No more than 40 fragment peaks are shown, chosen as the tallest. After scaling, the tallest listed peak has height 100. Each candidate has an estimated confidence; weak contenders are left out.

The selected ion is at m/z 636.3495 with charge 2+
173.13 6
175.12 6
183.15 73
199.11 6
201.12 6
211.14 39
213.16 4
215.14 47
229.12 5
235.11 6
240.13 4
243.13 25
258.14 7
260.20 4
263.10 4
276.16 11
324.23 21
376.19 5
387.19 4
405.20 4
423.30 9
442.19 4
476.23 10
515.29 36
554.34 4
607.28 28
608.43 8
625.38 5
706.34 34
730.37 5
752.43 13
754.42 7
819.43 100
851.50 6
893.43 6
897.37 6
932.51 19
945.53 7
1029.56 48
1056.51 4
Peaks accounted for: 276.16 [y2 +EK] | 405.20 [y3 +E] | 476.23 [y4 +A] | 607.28 [y5 +M] | 706.34 [y6 +V] | 819.43 [y7 +L] | 932.51 [y8 +I] | 1029.56 [y9 +P] | 515.29 [y9++] | 243.13 [b2 +LE] | 258.14 [y2-H2O] | 387.19 [y3-H2O] | 215.14 [a2] | 183.15 [internal PI-CO] | 211.14 [internal PI] | 213.16 [internal LV] | 324.23 [internal PIL] | 423.30 [internal PILV] | 554.34 [internal PILVM]
Possible peptides:
1) LEPILVMAEEK: 0.99
Elemental formula: C57H98N12O18S; Precursor mass error: +0.1 ppm; Explained intensity: 81%; Protein: Uncharacterized protein aq_532 (aq_532, O66814); Residues: 186-196; Species: Aquifex aeolicus; Neutral mass: 1270.684 Da

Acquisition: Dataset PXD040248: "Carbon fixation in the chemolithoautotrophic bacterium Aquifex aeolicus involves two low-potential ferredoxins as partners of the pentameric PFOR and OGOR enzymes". Taxon: Aquifex aeolicus. Recorded for this sample: strain: VF5; material: cells; medium: SME mineral medium with thiosulfate under H2/CO2; time: late exponential phase; extract: total protein extract (5% SDS), S-Trap digestion. Cleavage enzyme: trypsin. The instrument was Q Exactive, and the fragmentation method was HCD.